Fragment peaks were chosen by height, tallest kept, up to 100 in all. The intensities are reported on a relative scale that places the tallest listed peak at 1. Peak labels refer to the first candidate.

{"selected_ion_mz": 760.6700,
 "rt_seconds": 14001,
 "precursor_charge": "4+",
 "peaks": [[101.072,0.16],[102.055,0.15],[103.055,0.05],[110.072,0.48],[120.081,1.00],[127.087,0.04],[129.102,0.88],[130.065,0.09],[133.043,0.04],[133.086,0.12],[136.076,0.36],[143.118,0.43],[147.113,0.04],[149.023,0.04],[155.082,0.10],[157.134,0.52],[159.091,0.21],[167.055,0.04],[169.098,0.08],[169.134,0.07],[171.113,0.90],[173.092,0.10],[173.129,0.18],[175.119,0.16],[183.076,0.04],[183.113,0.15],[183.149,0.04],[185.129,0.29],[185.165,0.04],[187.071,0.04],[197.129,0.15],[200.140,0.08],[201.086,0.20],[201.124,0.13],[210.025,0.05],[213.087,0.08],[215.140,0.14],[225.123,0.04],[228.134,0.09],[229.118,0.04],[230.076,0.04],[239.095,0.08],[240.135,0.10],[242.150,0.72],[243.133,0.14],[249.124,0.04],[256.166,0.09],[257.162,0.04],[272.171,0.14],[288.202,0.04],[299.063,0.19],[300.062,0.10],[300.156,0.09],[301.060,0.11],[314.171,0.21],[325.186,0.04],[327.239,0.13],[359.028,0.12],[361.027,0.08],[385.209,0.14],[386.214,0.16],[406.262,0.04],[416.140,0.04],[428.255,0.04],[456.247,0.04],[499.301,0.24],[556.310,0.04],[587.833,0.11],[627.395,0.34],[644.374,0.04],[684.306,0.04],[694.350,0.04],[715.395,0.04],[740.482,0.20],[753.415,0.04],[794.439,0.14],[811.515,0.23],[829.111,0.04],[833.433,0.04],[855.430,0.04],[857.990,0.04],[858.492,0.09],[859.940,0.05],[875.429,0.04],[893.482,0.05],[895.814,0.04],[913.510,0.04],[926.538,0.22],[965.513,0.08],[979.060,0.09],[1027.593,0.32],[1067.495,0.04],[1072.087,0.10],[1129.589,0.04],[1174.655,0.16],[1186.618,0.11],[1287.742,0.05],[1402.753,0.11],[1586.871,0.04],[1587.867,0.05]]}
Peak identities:
ion	m/z
imm(E)	102.055
imm(F)	120.081
a2	143.118
internal AI-CO	157.134
b2	171.113
internal EA-CO	173.092
y1	175.119
internal EA-H2O	183.076
internal AI	185.129
internal GE	187.071
internal KA	200.140
internal EA	201.086
internal ID-CO	201.124
internal IE-CO	215.140
internal IE-H2O	225.123
internal LN	228.134
internal ID	229.118
internal ND	230.076
b3	242.150
internal IE	243.133
internal FT	249.124
internal AAI	256.166
y2	272.171
internal GEL	300.156
internal AIE	314.171
internal LNP	325.186
internal AAIE	385.209
y3	386.214
y7^2	406.262
internal NDGE	416.140
y4	499.301
y10^2	587.833
y5	627.395
y11^2	644.374
y6	740.482
y20^3	753.415
y7	811.515
y22^3	829.111
y15^2	857.990
y24^3	895.814
y16-H2O^2	913.510
y8	926.538
y17^2	979.060
y9	1027.593
y19^2	1072.087
y20^2	1129.589
y10	1174.655
y21^2	1186.618
y11	1287.742
y12	1402.753
y14	1586.871
y14+i	1587.867
Sequence: VAAIEALNDGELQ[Deamidated]KAIDLFTDAIKLNPR
Assignment confidence: tentative, 60%
Other candidates: VAAIEALNDGELQKAIDLFTDAIKLNPR at M+1 - doubtful, 30%
Deamidation and a 13C precursor both add about 1 Da.

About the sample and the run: Sampled organism(s): Homo sapiens. Sample details: material: peripheral blood mononuclear cells; treatment: untreated control; extract: cytoplasmic proteins; method: LC-MS/MS, Q Exactive. The peptides come from proteins digested with trypsin. Fragmentation was done with HCD.